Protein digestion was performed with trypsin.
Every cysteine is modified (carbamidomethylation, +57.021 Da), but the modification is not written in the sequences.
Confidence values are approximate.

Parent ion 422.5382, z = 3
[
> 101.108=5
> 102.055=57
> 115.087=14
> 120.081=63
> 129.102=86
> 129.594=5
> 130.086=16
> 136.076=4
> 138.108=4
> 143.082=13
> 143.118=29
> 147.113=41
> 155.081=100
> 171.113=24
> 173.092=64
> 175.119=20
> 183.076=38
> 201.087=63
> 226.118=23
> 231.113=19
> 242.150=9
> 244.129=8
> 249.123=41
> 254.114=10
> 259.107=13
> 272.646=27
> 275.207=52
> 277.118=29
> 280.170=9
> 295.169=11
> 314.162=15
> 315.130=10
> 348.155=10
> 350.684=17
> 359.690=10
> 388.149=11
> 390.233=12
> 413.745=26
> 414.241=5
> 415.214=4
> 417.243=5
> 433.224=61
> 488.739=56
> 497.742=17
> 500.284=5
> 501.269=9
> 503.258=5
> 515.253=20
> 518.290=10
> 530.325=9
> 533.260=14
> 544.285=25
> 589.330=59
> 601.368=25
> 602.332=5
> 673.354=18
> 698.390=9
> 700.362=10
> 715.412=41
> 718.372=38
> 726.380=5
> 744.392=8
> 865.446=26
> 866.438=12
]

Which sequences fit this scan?
EAAEFEAQDKK
Probability: 0.99

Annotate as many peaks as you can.
y1-18 129.102, a2 173.092, b2 201.087, F immonium 120.081, y7(2+) 433.224, y5 589.330, a1 102.055, y8-18(2+) 488.739, y2 275.207, y1 147.113, int EF-28 249.123, y6 718.372, b2-18 183.076, int EF 277.118, y7 865.446, y6-18(2+) 350.684, y8(2+) 497.742, y1-17 130.086, y9(2+) 533.260, int AA-28 115.087, int AA 143.082, int EF-18 259.107, y3 390.233, y5(2+) 295.169, y6(2+) 359.690, int AQD 315.130, y6-18 700.362, int AEF 348.155, b3-18 254.114, y4 518.290, y4-17 501.269, a3 244.129, K immonium 101.108, y2-17(2+) 129.594, y4-18 500.284, y2(2+) 138.108

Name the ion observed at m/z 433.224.
m/z 433.224 corresponds to y7(2+), i.e. the last 7 residues (FEAQDKK), charge 2+.

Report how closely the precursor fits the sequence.
The theoretical m/z is 422.5385, which gives an error of -0.6 ppm.

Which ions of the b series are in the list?
b2.

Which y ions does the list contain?
y1, y2, y3, y4, y5, y6, y7, y8 and y9.